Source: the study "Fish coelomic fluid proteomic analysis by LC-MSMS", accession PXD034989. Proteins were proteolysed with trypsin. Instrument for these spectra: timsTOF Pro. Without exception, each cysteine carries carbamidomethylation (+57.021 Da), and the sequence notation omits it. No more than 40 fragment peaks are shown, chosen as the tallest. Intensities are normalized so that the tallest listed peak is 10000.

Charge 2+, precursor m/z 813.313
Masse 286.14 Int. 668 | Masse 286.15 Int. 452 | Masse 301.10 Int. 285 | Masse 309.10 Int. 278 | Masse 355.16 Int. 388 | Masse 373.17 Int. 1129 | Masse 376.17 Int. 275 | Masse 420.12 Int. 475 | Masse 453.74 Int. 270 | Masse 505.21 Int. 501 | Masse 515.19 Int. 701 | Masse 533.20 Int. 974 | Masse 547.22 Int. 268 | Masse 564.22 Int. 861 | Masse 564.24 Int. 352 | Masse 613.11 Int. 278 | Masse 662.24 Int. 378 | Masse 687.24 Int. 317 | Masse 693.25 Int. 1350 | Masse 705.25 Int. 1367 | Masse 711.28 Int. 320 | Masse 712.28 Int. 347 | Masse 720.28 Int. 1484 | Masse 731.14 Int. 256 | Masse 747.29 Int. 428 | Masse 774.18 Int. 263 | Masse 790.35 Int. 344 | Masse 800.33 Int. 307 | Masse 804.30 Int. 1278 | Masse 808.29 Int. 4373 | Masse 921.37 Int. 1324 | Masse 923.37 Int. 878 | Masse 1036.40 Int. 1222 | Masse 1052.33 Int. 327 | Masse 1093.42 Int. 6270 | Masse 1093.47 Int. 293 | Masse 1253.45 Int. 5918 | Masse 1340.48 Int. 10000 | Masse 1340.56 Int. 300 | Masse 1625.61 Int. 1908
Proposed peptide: DAVSCGDIDECDGGR
Assignment confidence: near certain
Alternative assignments: none in contention
Mods: only the fixed ones; Elemental formula: C60H96N20O29S2; Theoretical neutral mass: 1624.6093 Da; Matched intensity: 88%; From protein: Low-density lipoprotein receptor-related protein 2-like (LOC115199868, A0A673X529); Residues: 635-649; Observed mass: 1624.611 Da
Peak annotations: {"564.22": "y5", "693.25": "y6", "808.29": "y7", "921.37": "y8", "1036.40": "y9", "1093.42": "y10", "547.22": "y10(2+)", "1253.45": "y11", "1340.48": "y12", "720.28": "y13(2+)", "286.14": "b3", "373.17": "b4", "533.20": "b5", "705.25": "b7", "711.28": "y13-H2O(2+)", "747.29": "y14-NH3(2+)", "355.16": "b4-H2O", "515.19": "b5-H2O", "687.24": "b7-H2O", "800.33": "b8-H2O", "505.21": "a5", "804.30": "p-H2O(2+)", "1625.61": "p"}